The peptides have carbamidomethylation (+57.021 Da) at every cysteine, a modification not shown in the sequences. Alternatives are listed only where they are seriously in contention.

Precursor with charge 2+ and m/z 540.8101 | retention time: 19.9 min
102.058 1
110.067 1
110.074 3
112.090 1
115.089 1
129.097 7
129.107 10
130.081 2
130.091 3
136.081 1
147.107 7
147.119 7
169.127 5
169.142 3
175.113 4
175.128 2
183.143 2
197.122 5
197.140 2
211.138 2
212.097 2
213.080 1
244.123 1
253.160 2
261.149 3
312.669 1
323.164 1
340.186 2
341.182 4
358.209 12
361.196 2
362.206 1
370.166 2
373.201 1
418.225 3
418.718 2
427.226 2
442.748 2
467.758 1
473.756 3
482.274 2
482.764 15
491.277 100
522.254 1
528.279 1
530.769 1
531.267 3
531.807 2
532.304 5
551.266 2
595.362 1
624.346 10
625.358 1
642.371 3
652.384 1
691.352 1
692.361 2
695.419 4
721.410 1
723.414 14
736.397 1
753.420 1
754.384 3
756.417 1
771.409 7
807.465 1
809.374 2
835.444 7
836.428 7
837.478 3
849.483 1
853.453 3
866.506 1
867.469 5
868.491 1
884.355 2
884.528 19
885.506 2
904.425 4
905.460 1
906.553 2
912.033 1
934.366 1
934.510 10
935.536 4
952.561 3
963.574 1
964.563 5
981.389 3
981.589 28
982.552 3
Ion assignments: y_3 +PNK = 358.209, y_6 +RGA = 642.371, y_7 +E = 771.409, y_8^2 +L = 442.748, y_9^2 +P = 491.277, b_7 = 723.414, b_9 +PN = 934.510, b_9^2 = 467.758, y_3-NH3 = 341.182, y_7-NH3 = 754.384, y_8-NH3 = 867.469, y_9-H2O^2 = 482.274, y_9-NH3^2 = 482.764, a_7 = 695.419, parent-H2O^2 = 531.807, int(PLE) = 340.186, int(PLERGA) = 624.346
Best candidate: VPLERGAPNK
Confidence: 99%
PTMs: none | Monoisotopic mass: 1079.6087 Da | Precursor mass error: -2.9 ppm | Explained intensity: 46% | Bond coverage: 6 of 9 | Protein match: Nucleobindin-1 (NUCB1, Q02818) | Location: 27-36 | Taxon: Homo sapiens | Precursor neutral mass: 1079.606 Da

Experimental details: This sample is of Homo sapiens origin. Dissociation method: HCD.